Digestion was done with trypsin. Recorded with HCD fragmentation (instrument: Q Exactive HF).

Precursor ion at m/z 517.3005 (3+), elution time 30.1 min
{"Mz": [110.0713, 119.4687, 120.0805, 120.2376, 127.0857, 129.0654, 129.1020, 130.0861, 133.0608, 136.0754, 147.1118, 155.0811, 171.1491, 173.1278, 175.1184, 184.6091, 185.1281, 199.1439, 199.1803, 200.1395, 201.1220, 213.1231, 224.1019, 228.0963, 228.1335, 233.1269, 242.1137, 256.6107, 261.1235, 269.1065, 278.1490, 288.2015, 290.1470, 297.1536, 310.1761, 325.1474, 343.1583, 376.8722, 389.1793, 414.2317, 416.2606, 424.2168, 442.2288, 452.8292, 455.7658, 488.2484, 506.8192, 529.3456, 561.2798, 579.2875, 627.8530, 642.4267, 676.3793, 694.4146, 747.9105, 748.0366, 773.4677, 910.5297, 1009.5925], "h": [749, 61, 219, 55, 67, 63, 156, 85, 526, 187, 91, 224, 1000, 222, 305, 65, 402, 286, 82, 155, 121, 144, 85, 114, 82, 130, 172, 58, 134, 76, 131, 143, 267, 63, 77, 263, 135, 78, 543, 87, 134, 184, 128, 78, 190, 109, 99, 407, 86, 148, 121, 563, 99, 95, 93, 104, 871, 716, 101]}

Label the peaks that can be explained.
a2 171.1491
y6 773.4677
H immonium 110.0713
y7 910.5297
y5 642.4267
y4 529.3456
y1 175.1184
b2 199.1439
int. PG 155.0811
int. TV-CO 173.1278
y7++ 455.7658
int. PGS 242.1137
int. PGSTVH 579.2875
y2 288.2015
int. PGST 343.1583
y3 416.2606
int. PGSTV 442.2288
y11++ 627.8530
int. TV 201.1220
y8 1009.5925
y12++ 676.3793
int. PGS-H2O 224.1019
int. HM 269.1065
int. PG-CO 127.0857

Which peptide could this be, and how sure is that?
  VVPGSTVHMILQLR	99%

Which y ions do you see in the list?
y1, y2, y3, y4, y5, y6, y7, y8, y11 and y12.

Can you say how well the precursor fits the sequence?
The calculated m/z equals 517.3009; accordingly, the error equals -0.9 ppm.

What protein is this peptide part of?
Ubiquitin-like protein nedd8 homologue, putative (PF3D7_1313000, Q8IEI4), residues 61 to 74.